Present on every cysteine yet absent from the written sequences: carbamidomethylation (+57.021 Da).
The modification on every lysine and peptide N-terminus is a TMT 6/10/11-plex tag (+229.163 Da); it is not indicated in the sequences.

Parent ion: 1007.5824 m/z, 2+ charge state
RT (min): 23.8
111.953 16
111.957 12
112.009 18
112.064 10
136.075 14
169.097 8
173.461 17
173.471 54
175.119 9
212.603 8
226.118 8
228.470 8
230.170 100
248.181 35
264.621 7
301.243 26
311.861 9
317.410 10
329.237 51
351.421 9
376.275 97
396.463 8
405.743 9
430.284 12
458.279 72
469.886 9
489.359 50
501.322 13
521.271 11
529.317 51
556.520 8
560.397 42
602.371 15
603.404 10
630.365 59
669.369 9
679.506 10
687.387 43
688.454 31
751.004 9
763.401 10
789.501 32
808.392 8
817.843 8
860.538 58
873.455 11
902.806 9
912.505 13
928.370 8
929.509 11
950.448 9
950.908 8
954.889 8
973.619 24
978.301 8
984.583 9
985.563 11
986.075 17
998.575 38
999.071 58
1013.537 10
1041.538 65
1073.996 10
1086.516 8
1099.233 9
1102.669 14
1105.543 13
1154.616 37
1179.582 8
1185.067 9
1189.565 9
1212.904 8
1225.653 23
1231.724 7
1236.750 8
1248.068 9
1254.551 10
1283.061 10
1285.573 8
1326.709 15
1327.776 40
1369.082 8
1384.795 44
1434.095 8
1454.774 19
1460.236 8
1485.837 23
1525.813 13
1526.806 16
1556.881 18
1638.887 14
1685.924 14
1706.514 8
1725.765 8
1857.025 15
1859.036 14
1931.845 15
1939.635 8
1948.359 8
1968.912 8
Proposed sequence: VEATGPQEIATQALK, 99%
Modified residues: only the fixed ones
Theoretical neutral mass: 2013.1512 Da
Precursor mass error: -0.5 ppm
Bond coverage: 13 of 14
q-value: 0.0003
Source protein: Putative SCP160 protein (CTHT_0044100, G0S906)
Protein's organism: Chaetomium thermophilum
Measured neutral mass: 2013.150 Da
Assigned peaks:
- 230.170: cleaved tag
- 376.275: y1
- 458.279: b2
- 1041.538: b8
- 630.365: b4
- 860.538: y6
- 999.071: prec-NH3++
- 329.237: b1
- 529.317: b3
- 489.359: y2
- 1384.795: y11
- 687.387: b5
- 560.397: y3
- 1327.776: y10
- 998.575: prec-H2O++
- 1154.616: b9
- 789.501: y5
- 688.454: y4
- 301.243: a1
- 973.619: y7
- 1485.837: y12
- 1225.653: b10
- 1454.774: b12
- 1556.881: y13
- 1526.806: b13 isotope
- 602.371: a4
- 1326.709: b11
- 1102.669: y8
- 1638.887: b14
- 1685.924: y14
- 501.322: a3
- 912.505: b7
- 1525.813: b13
- 430.284: a2
- 1013.537: a8
- 669.369: b5-H2O
- 226.118: int PQ

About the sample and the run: Source species: Thermochaetoides thermophila. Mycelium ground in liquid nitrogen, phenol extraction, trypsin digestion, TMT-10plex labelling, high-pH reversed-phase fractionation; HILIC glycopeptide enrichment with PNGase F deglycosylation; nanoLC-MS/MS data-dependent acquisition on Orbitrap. Conditions of this sample: strain: CGMCC 3.17990; material: mycelium; medium: CCM medium; time: 3 days growth; temperature: 30, 50 and 55 °C mixed in one TMT set; fraction: 1. The peptides come from proteins digested with trypsin. Mass spectrometer Q Exactive Plus, fragmentation HCD.